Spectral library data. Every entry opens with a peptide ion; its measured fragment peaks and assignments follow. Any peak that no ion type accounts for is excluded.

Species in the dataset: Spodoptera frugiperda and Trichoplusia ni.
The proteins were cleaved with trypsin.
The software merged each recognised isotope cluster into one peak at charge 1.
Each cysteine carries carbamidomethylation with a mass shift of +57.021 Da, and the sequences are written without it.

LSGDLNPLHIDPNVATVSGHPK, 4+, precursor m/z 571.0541
173.092 3 internal AT
173.129 31 a2
201.123 24 b2
212.103 13 internal NP
226.155 3 y2-H2O
228.133 3 internal LN
244.166 20 y2
260.089 13 internal SGD
282.118 8 internal SGH
311.173 5 internal PNV
312.679 3 y6²⁺
343.165 3 internal DLN
354.202 3 y7-H2O²⁺
355.160 4 b4-H2O
373.173 13 b4
438.247 5 y4
525.278 64 y5
576.316 11 internal PLHID
600.300 4 b6
624.348 39 y6
628.320 3 b12-NH3²⁺
685.348 5 b13-NH3²⁺
725.394 100 y7
736.395 4 y14²⁺
778.420 11 y8-H2O
796.431 62 y8
832.951 8 y16-NH3²⁺
1175.618 12 b11
1386.699 30 b13
1681.913 24 y16
Posterior probability: 99%